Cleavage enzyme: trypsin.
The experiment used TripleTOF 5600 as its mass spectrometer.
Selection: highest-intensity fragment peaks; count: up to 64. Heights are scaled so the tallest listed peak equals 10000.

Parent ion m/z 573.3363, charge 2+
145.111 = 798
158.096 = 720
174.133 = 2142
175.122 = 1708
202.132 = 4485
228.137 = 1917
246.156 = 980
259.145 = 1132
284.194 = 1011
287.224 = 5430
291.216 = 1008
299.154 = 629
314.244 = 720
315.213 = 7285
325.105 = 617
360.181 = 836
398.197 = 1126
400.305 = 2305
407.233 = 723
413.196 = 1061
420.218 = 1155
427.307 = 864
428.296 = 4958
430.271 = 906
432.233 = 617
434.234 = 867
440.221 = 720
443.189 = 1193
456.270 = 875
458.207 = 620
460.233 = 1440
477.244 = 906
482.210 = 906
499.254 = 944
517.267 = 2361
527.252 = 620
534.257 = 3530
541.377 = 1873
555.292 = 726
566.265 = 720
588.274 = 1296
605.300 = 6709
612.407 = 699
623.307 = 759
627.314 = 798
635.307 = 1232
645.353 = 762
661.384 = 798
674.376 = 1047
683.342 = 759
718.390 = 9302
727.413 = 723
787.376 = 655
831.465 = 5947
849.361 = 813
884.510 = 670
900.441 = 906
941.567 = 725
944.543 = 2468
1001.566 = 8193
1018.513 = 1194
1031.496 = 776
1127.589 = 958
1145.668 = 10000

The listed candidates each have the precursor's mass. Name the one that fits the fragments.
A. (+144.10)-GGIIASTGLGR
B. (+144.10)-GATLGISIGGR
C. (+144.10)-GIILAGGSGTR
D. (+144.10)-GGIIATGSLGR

(+144.10)-GIILAGGSGTR, option C.

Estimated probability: 99%
Peak annotations:
a1 174.133
y1 175.122
b1 202.132
y2-NH3 259.145
a2 287.224
b2 315.213
a3 400.305
y9-H2O^2 407.233
y4 420.218
b3 428.296
y5 477.244
y6 534.257
b4 541.377
y7-NH3 588.274
y7 605.300
b5 612.407
y8 718.390
y9 831.465
y10 944.543
p 1145.668